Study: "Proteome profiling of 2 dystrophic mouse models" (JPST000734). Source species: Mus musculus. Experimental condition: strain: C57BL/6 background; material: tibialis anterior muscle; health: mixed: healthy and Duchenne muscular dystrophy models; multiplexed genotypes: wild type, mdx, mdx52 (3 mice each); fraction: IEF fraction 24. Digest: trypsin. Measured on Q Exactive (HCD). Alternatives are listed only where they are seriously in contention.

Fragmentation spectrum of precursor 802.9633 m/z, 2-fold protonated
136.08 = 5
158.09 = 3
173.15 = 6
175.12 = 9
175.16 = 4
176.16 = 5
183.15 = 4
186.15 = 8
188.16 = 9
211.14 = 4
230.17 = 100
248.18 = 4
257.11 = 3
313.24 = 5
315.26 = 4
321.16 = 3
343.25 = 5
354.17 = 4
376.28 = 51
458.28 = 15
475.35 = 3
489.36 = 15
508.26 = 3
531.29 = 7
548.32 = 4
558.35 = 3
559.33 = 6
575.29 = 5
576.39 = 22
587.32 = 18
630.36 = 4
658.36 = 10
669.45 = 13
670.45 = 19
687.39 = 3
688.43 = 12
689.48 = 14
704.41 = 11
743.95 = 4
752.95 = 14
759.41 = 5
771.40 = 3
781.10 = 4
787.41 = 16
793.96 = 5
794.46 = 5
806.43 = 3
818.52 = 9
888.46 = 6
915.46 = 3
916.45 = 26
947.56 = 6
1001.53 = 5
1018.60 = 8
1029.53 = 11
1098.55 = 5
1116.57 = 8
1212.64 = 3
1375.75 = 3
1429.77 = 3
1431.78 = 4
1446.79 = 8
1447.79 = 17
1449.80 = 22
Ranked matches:
1. [TMT6plex]-EK[Succinyl]AEELSLK[TMT6plex] | 90%
Mass error: +2.9 ppm
Bond coverage: 7 of 8
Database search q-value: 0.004
Marked peaks:
230.17 → whole tag
376.28 → y1
489.36 → y2
559.33 → a2
576.39 → y3
587.32 → b2
630.36 → a3
658.36 → b3
689.48 → y4
759.41 → a4
787.41 → b4
793.96 → p-H2O²⁺
794.46 → p-H2O²⁺+i
818.52 → y5
888.46 → a5
916.45 → b5
947.56 → y6
1001.53 → a6
1018.60 → y7
1029.53 → b6
1098.55 → b7-H2O
1116.57 → b7